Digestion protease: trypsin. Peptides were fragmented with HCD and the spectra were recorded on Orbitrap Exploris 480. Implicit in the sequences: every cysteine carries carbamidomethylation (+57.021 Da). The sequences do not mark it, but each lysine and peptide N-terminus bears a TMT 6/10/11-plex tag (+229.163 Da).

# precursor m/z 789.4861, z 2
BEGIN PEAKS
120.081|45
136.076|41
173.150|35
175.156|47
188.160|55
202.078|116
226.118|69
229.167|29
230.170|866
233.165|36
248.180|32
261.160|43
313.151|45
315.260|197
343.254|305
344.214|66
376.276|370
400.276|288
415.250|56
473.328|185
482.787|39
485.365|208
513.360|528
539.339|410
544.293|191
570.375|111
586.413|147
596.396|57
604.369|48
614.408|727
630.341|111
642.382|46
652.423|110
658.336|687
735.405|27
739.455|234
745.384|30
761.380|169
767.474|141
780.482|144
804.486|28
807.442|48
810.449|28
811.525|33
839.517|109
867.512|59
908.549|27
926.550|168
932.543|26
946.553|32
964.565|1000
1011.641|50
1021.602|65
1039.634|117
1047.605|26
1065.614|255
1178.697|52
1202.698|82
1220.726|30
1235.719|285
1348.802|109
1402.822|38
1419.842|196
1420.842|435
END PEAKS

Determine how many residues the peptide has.
Peptide length = 10 residues.

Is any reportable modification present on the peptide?
None to report.

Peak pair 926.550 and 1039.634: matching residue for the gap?
Peak-to-peak difference 113.084; matches leucine or isoleucine (L/I), residue mass 113.084.

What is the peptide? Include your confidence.
* LGLTPQSIYK (very strong)

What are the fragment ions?
imm. Y (136.08), internal-PQ (226.12), intact tag (230.17), internal-PQS (313.15), a1 (315.26), b1 (343.25), y1 (376.28), b2 (400.28), y6++ (482.79), a3 (485.37), b3 (513.36), y2 (539.34), a4 (586.41), b4-H2O (596.40), b4 (614.41), y3 (652.42), y4 (739.46), precursor-H2O++ (780.48), a6 (811.53), b6 (839.52), y5 (867.51), b7 (926.55), y6-H2O (946.55), y6 (964.57), a8 (1011.64), b8 (1039.63), y7-H2O (1047.61), y7 (1065.61), y8 (1178.70), b9 (1202.70), y9 (1235.72)